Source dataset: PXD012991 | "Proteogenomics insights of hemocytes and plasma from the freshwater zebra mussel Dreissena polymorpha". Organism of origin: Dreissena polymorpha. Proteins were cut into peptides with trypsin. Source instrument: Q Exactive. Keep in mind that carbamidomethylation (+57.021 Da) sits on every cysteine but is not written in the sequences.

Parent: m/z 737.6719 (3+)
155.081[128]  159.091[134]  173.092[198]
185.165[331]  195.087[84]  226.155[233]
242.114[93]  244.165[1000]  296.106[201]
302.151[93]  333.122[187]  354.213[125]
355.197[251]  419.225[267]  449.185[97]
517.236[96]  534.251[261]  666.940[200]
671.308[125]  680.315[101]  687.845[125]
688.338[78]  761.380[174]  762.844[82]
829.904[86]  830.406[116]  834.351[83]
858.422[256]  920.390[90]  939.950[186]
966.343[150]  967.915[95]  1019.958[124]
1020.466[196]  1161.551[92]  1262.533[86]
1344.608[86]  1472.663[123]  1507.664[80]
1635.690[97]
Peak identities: 155.08 b2-H2O | 159.09 immonium W | 173.09 b2 | 195.09 internal GH | 226.16 y2-H2O | 244.17 y2 | 333.12 b3 | 354.21 y3-H2O | 355.20 y3-NH3 | 680.32 y16³⁺ | 687.85 y11²⁺ | 761.38 y12²⁺ | 762.84 b13²⁺ | 829.90 y13²⁺ | 830.41 y13²⁺ 13C | 858.42 y14²⁺ | 920.39 b15²⁺ | 939.95 y15²⁺ | 1019.96 y16²⁺ | 1020.47 y16²⁺ 13C | 1161.55 y9 | 1507.66 b13-NH3
Possible peptides: {"TACYGHFGRPEFTWEQPK": "99%"}
PTMs: only the fixed ones; Chemical formula: C101H139N27O28S; Monoisotopic mass: 2210.0004 Da; Matched intensity: 61%; Bonds covered: 10 of 17; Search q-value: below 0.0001; From protein: S-adenosylmethionine synthase (DPMN_024154, A0A9D4RC16); Residues: 394-411; Measured neutral mass: 2209.994 Da; Stretches of unproven order: T1-A2, G8-R9, P10-T13, W14-E15, P17-K18